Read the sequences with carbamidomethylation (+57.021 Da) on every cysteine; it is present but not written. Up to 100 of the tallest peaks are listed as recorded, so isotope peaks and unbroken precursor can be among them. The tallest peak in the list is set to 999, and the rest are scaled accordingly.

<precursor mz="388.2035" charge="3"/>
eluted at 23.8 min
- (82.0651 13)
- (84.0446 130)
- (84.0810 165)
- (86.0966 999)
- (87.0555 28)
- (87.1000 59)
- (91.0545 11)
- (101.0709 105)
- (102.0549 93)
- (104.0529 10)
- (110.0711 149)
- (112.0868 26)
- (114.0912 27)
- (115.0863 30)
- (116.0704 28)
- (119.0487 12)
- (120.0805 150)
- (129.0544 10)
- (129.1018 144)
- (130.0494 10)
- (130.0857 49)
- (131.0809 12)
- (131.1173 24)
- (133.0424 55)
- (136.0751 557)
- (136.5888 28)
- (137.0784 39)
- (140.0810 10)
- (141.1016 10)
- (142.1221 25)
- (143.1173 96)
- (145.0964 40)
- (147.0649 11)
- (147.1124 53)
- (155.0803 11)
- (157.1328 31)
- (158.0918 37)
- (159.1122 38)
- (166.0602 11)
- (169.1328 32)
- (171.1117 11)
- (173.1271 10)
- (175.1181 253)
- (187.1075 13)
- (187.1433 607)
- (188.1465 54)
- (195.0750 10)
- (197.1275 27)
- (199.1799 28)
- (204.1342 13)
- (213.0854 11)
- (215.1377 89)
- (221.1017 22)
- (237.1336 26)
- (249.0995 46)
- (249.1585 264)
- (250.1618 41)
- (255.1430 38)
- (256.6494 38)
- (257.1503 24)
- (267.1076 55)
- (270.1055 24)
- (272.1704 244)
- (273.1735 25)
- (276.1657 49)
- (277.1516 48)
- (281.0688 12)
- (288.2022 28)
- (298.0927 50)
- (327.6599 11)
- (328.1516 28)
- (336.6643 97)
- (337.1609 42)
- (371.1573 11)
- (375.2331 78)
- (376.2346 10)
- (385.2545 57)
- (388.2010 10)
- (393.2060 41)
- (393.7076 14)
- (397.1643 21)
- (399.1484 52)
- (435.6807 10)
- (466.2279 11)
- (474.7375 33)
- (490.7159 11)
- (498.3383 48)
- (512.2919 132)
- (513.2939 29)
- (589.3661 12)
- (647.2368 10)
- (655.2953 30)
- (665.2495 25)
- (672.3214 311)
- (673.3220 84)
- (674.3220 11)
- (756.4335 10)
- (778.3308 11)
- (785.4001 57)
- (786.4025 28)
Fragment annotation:
| m/z | ion |
|---|---|
| 175.1181 | y1+ |
| 272.1704 | y2+ |
| 136.5888 | y2++ |
| 385.2545 | y3+ |
| 498.3383 | y4+ |
| 267.1076 | b2+ |
| 665.2495 | b6+ |
| 778.3308 | b7+ |
| 158.0918 | y1-NH3+ |
| 255.1430 | y2-NH3+ |
| 249.0995 | b2-H2O+ |
| 647.2368 | b6-H2O+ |
| 102.0549 | a1+ |
| 388.2010 | parent+++ |
| 270.1055 | PDG internal |
| 399.1484 | PDGE internal |
| 84.0446 | imm. E-H2O |
| 86.0966 | imm. L/I |
| 110.0711 | imm. H |
| 112.0868 | imm. R-NH3 |
| 87.1000 | imm. L/I M+1 |
| 273.1735 | y2+ M+1 |
Suggested sequence: EHPDGELLPR - probable, 85%
Elemental formula: C50H79N15O17
Calculated monoisotopic mass: 1161.5778 Da
Explained intensity: 35%
Backbone bonds with an ion: 5 of 9
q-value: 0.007
Measured neutral mass: 1161.589 Da
Residues the ladder does not order: E1-H2, P3-E6

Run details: The sample was taken from Phaeodactylum tricornutum. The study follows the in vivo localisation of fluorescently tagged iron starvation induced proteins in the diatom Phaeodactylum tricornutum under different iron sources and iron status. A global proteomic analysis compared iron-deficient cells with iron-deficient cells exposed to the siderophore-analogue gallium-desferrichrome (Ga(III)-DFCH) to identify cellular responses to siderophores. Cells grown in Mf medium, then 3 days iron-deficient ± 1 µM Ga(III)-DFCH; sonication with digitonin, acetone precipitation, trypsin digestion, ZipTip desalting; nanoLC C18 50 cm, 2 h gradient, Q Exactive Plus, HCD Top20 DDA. Experimental condition: material: cells. The protease here was trypsin. What were the spectra measured on? Q Exactive Plus.